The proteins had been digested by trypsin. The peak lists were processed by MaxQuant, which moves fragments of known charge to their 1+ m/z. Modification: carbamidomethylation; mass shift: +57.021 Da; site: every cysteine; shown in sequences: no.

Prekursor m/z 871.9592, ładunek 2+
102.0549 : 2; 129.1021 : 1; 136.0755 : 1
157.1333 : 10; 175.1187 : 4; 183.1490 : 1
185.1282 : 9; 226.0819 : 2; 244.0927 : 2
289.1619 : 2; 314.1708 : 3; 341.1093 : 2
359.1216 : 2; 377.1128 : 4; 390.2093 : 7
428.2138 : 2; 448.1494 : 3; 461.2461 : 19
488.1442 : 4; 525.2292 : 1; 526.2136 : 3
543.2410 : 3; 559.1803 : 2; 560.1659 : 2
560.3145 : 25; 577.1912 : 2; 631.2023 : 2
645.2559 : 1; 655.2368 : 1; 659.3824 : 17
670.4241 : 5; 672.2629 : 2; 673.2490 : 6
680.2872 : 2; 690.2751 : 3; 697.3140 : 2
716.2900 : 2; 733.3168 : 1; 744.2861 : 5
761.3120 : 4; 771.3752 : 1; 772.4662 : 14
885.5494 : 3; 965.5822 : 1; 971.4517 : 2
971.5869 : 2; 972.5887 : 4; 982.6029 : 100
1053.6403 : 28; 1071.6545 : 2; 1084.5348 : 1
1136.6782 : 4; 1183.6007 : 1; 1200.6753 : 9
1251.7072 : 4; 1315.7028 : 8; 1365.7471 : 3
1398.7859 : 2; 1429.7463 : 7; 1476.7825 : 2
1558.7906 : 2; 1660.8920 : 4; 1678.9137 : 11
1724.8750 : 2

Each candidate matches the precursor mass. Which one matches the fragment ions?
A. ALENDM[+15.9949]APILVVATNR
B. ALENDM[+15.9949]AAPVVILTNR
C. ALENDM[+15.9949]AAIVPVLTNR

A (ALENDM[+15.9949]APILVVATNR).

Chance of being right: 0.99
Ion assignments: 175.1187 [y1]; 289.1619 [y2]; 390.2093 [y3]; 461.2461 [y4]; 560.3145 [y5]; 659.3824 [y6]; 772.4662 [y7]; 885.5494 [y8]; 982.6029 [y9]; 1053.6403 [y10]; 1200.6753 [y11]; 1315.7028 [y12]; 1429.7463 [y13]; 1558.7906 [y14]; 185.1282 [b2]; 314.1708 [b3]; 428.2138 [b4]; 543.2410 [b5]; 690.2751 [b6]; 761.3120 [b7]; 971.4517 [b9]; 1084.5348 [b10]; 1183.6007 [b11]; 965.5822 [y9-NH3]; 1136.6782 [y11-CH4SO]; 1251.7072 [y12-CH4SO]; 1365.7471 [y13-CH4SO]; 525.2292 [b5-H2O]; 526.2136 [b5-NH3]; 672.2629 [b6-H2O]; 673.2490 [b6-NH3]; 697.3140 [b7-CH4SO]; 744.2861 [b7-NH3]; 157.1333 [a2]; 733.3168 [a7]; 226.0819 [int EN-H2O]; 244.0927 [int EN]; 341.1093 [int END-H2O]; 359.1216 [int END]; 377.1128 [int NDM[+15.9949]]; 448.1494 [int NDM[+15.9949]A]; 102.0549 [imm(E)]